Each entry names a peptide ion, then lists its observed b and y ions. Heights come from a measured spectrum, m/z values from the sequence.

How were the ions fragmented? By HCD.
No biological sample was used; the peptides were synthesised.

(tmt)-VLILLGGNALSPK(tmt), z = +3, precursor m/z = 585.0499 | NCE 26
237.168;0.20 (y2++)
280.684;0.08 (y3++)
376.276;0.15 (y1)
442.323;0.02 (b2)
473.328;1.00 (y2)
555.407;0.10 (b3)
560.361;0.92 (y3)
668.491;0.30 (b4)
673.445;0.37 (y4)
744.482;0.05 (y5)
781.575;0.32 (b5)
838.596;0.08 (b6)
895.618;0.12 (b7)
972.568;0.02 (y8)
1009.661;0.07 (b8)
1080.698;0.18 (b9)
1193.782;0.02 (b10)

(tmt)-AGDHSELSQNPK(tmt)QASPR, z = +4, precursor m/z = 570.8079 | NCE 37
175.119;0.05 (y1)
272.172;0.07 (y2)
301.207;0.02 (b1)
305.661;0.58 (b4++)
349.177;0.44 (b5++)
358.229;0.03 (b2)
359.204;0.08 (y3)
413.698;0.53 (b6++)
430.241;0.08 (y4)
458.282;0.02 (y6++)
470.240;0.14 (b7++)
473.256;1.00 (b3)
506.809;0.56 (y7++)
513.756;0.09 (b8++)
558.299;0.08 (y5)
563.830;0.26 (y8++)
577.786;0.03 (b9++)
603.325;0.03 (y14+++)
610.315;0.17 (b4)
627.859;0.22 (y9++)
671.375;0.73 (y10++)
697.347;0.04 (b5)
702.704;0.03 (b16+++)
727.917;0.49 (y11++)
792.439;0.27 (y12++)
826.389;0.05 (b6)
835.955;0.31 (y13++)
1012.610;0.06 (y7)

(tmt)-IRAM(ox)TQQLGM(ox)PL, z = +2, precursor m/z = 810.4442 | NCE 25
229.155;0.61 (y2)
343.254;0.02 (b1)
376.190;0.05 (y3)
433.212;0.02 (y4)
537.800;0.03 (b7++)
546.296;0.02 (y5)
594.342;0.10 (b8++)
622.853;0.14 (b9++)
674.354;0.01 (y6)
696.370;1.00 (b10++)
717.428;0.01 (b4)
744.897;0.02 (b11++)
818.476;0.01 (b5)
946.534;0.03 (b6)
1074.593;0.03 (b7)
1187.677;0.06 (b8)
1244.698;0.03 (b9)
1391.734;0.15 (b10)

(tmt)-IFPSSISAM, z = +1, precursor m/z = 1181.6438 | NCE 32
343.254;0.69 (b1)
490.323;1.00 (b2)
587.375;0.04 (b3)
674.407;0.16 (b4)
692.328;0.14 (y7)
761.440;0.45 (b5)
839.397;0.19 (y8)
874.524;0.26 (b6)
961.556;0.32 (b7)
1032.593;0.27 (b8)

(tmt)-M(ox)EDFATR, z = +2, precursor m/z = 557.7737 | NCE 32
175.119;0.42 (y1)
276.167;0.02 (y2)
347.204;0.02 (y3)
377.206;0.03 (b1)
494.272;1.00 (y4)
506.248;0.04 (b2)
609.299;0.09 (y5)
621.275;0.39 (b3)
738.342;0.09 (y6)
768.344;0.08 (b4)
839.381;0.17 (b5)
940.428;0.09 (b6)

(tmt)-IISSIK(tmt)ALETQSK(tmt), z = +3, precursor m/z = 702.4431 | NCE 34
343.254;0.77 (b1)
376.276;0.29 (y1)
456.338;0.33 (b2)
463.308;0.34 (y2)
543.370;0.11 (b3)
550.876;0.58 (b6++)
586.394;0.55 (b7++)
591.366;0.22 (y3)
630.402;0.11 (b4)
642.936;0.62 (b8++)
681.922;0.22 (y8++)
692.414;0.76 (y4)
707.458;1.00 (b9++)
738.464;0.09 (y9++)
743.486;0.11 (b5)
757.982;0.25 (b10++)
781.980;0.18 (y10++)
821.457;0.34 (y5)
822.011;0.20 (b11++)
825.496;0.50 (y11++)
865.527;0.12 (b12++)
882.038;0.72 (y12++)
934.541;0.17 (y6)
1005.578;0.17 (y7)

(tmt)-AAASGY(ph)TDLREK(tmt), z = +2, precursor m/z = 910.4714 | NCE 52
301.207;1.00 (b1)
372.244;0.75 (b2)
376.276;0.34 (y1)
443.282;0.26 (b3)
505.318;0.19 (y2)
530.314;0.15 (b4)
587.335;0.13 (b5)
661.419;0.05 (y3)
774.503;0.33 (y4)
1046.439;0.04 (b8)

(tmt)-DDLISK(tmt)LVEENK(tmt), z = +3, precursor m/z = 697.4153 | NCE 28
345.197;0.16 (b1)
376.276;0.12 (y1)
460.224;0.44 (b2)
490.319;0.20 (y2)
565.845;0.25 (b6++)
573.308;0.06 (b3)
619.361;0.24 (y3)
622.387;0.52 (b7++)
659.411;0.13 (y7++)
671.921;1.00 (b8++)
686.392;0.11 (b4)
702.927;0.26 (y8++)
736.442;0.35 (b9++)
748.404;0.37 (y4)
759.469;0.12 (y9++)
800.964;0.26 (b10++)
816.011;0.56 (y10++)
847.472;0.19 (y5)
873.524;0.13 (y11++)
960.556;0.08 (y6)